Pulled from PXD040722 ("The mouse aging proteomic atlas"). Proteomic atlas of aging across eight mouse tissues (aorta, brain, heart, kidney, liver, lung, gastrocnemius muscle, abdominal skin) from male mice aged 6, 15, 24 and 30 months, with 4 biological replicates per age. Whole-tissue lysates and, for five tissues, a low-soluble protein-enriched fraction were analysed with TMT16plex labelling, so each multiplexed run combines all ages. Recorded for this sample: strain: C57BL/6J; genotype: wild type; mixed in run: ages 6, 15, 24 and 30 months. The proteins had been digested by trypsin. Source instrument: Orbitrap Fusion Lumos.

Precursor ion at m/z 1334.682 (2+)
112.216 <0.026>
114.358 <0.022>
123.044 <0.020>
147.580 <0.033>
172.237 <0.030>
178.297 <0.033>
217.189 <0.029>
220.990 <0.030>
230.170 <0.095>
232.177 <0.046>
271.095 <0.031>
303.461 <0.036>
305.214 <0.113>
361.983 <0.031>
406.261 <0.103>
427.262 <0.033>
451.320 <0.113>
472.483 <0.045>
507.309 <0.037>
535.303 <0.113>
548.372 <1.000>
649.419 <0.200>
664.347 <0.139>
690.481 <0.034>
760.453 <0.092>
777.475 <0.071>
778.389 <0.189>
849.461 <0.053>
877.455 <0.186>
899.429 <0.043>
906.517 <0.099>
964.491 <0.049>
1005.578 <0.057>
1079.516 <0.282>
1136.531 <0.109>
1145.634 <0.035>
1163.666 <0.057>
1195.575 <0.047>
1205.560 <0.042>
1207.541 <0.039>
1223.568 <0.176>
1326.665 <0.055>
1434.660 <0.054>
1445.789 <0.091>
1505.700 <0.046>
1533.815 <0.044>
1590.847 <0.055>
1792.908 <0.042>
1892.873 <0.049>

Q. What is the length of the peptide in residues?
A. It has 20 residues.

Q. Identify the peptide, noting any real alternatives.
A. (+304.21)-TEENVSDGSPNAGTVEQTPK(+304.21)
Estimated confidence: 99%

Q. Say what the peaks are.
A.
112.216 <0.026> ?
114.358 <0.022> ?
123.044 <0.020> ?
147.580 <0.033> ?
172.237 <0.030> ?
178.297 <0.033> ?
217.189 <0.029> ?
220.990 <0.030> ?
230.170 <0.095> ?
232.177 <0.046> ?
271.095 <0.031> ?
303.461 <0.036> ?
305.214 <0.113> tag ion
361.983 <0.031> ?
406.261 <0.103> b1
427.262 <0.033> ?
451.320 <0.113> y1
472.483 <0.045> ?
507.309 <0.037> a2
535.303 <0.113> b2
548.372 <1.000> y2
649.419 <0.200> y3
664.347 <0.139> b3
690.481 <0.034> ?
760.453 <0.092> y4-NH3
777.475 <0.071> y4
778.389 <0.189> b4
849.461 <0.053> a5
877.455 <0.186> b5
899.429 <0.043> ?
906.517 <0.099> y5
964.491 <0.049> b6
1005.578 <0.057> y6
1079.516 <0.282> b7
1136.531 <0.109> b8
1145.634 <0.035> y8-H2O
1163.666 <0.057> y8
1195.575 <0.047> a9
1205.560 <0.042> b9-H2O
1207.541 <0.039> ?
1223.568 <0.176> b9
1326.665 <0.055> ?
1434.660 <0.054> b11
1445.789 <0.091> y11
1505.700 <0.046> b12
1533.815 <0.044> ?
1590.847 <0.055> ?
1792.908 <0.042> ?
1892.873 <0.049> ?

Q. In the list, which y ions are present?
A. y1, y2, y3, y4, y5, y6, y8 and y11.

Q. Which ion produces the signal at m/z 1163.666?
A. The peak at m/z 1163.666 belongs to y8, i.e. the last 8 residues (GTVEQTPK), charge 1+.

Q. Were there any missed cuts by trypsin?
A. No site was missed.

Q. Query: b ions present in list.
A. b1, b2, b3, b4, b5, b6, b7, b8, b9, b11 and b12.